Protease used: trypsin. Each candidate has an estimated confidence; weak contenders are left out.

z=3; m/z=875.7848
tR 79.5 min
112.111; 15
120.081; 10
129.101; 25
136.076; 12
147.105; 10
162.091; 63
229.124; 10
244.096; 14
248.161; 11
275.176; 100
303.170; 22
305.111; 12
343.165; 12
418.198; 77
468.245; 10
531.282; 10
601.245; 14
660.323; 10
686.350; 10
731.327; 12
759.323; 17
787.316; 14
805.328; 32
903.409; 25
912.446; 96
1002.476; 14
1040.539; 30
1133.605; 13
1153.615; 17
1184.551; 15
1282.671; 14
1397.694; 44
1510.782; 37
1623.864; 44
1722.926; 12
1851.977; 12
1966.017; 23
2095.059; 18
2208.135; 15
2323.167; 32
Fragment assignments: a1 (112.111) | immonium F (120.081) | y1-18 (129.101) | immonium Y (136.076) | y2 (248.161) | a2 (275.176) | b2 (303.170) | b3 (418.198) | y4 (468.245) | b4 (531.282) | b5 (660.323) | y6 (686.350) | b7 (903.409) | y8 (912.446) | b8 (1002.476) | y9 (1040.539) | y10 (1153.615) | y11 (1282.671) | y12 (1397.694) | y13 (1510.782) | y14 (1623.864) | y15 (1722.926) | y16 (1851.977) | y17 (1966.017) | y18 (2095.059) | y19 (2208.135) | y20 (2323.167)
Sequence: [Delta:H(2)C(2)]-IYDLENEVLIDELKPEFAGYTK (probable)
Modifications: an acetaldehyde adduct on the N-terminus | Monoisotopic mass: 2624.3262 Da | Precursor mass error: +2.4 ppm | Bonds covered: 16 of 21 | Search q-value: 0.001 | Order not fixed by the main ion series: I1-Y2, P15-E16, F17-A18, G19-Y20, T21-K22